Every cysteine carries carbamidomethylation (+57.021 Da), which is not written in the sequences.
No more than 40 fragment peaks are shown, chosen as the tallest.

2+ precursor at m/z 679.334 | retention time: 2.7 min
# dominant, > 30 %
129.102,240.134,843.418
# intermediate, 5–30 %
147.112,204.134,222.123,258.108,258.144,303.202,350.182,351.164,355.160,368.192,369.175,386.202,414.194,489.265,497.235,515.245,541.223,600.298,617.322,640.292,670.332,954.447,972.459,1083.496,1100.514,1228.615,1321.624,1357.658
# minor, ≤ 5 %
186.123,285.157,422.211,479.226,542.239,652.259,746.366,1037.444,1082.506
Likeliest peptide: EKQEPEQGEVGK
How sure: firm
Modifications: none
Elemental formula: C56H92N16O23
Share of listed intensity explained: 92%
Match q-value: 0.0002
Residues the ladder does not order: G8-E9
Identified fragments:
147.112  y1
204.134  y2
303.202  y3
489.265  y5
617.322  y6
746.366  y7
843.418  y8
422.211  y8++
972.459  y9
1100.514  y10
1228.615  y11
258.144  b2
386.202  b3
515.245  b4
129.102  y1-H2O
186.123  y2-H2O
600.298  y6-NH3
954.447  y9-H2O
1082.506  y10-H2O
1083.496  y10-NH3
240.134  b2-H2O
368.192  b3-H2O
369.175  b3-NH3
497.235  b4-H2O
1037.444  b9-H2O
670.332  p-H2O++
1357.658  p
258.108  internal QE
355.160  internal QEP
414.194  internal QGEV
541.223  internal PEQGE
640.292  internal PEQGEV

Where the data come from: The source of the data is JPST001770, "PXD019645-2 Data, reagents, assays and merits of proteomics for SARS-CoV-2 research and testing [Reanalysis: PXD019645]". The peptides result from digestion with trypsin. Note that the instrument was Orbitrap Fusion Lumos.